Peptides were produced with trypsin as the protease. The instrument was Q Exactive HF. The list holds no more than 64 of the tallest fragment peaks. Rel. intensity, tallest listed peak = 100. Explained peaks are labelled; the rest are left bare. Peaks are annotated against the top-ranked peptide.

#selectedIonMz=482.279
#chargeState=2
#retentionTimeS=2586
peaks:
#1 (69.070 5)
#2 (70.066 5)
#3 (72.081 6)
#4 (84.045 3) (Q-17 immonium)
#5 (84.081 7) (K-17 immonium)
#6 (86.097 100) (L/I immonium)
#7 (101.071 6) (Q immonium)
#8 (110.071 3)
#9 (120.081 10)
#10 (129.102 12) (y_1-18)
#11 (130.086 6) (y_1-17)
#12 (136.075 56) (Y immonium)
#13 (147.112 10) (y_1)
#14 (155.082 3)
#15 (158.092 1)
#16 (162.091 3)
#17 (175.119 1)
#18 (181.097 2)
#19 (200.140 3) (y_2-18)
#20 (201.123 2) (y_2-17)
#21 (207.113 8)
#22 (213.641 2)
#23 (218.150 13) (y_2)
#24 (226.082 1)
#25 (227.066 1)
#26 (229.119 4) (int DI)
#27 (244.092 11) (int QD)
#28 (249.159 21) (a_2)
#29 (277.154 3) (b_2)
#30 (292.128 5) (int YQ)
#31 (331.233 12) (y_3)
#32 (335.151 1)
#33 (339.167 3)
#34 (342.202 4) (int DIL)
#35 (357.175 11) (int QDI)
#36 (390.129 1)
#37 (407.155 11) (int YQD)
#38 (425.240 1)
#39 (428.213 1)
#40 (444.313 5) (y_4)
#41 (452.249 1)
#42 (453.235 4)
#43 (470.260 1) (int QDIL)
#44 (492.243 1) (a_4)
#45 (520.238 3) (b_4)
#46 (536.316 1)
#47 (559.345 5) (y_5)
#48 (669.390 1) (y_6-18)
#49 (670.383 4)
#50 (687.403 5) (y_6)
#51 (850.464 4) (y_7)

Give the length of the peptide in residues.
8 amino acid residues.

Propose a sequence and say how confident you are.
IYQDILAK
Confidence: secure
Alternatives: none found

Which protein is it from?
CTP synthase (pyrG, A0A1I7NWC6, Hyphomicrobium facile), residues 94 to 101; the same sequence is also encoded elsewhere (other genes: 1).

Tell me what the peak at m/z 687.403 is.
At m/z 687.403: y_6, corresponding to the last 6 residues (QDILAK), charge 1+.

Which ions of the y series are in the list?
y1, y2, y3, y4, y5, y6 and y7.

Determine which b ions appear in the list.
b2 and b4.